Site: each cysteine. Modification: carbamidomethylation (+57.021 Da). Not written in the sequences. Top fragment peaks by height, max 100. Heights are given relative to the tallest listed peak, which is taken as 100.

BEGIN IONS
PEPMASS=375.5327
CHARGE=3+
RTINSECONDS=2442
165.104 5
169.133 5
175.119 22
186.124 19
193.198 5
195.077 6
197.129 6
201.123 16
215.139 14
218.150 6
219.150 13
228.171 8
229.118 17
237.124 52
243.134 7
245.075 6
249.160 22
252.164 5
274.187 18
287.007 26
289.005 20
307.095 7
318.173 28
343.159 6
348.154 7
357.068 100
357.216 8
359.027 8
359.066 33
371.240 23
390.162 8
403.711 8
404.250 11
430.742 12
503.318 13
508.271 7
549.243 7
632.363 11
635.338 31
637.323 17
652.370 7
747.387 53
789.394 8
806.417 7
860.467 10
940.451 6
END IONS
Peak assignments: 404.250 = y(3) +KEK, 503.318 = y(4) +V, 252.164 = y(4)(2+), 632.363 = y(5) +E, 747.387 = y(6) +D, 860.467 = y(7) +I, 430.742 = y(7)(2+), 237.124 = a(2), 357.216 = internal EVK
Sequence: TYIDEVKEK (prob. 99%)
Formula: C50H81N11O18 | Error: +0.1 ppm | Backbone bonds with an ion: 5 of 8 | Protein match: Chorismate synthase (aroC, O66493) | Position in protein: 212-220 | Organism: Aquifex aeolicus | Measured neutral mass: 1123.576 Da | Order not fixed by the main ion series: T1-Y2, K7-K9

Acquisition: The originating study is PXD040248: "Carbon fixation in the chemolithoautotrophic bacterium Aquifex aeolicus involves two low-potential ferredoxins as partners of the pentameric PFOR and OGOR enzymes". This one is from Aquifex aeolicus. The digest was prepared with trypsin. These are HCD spectra acquired on Q Exactive.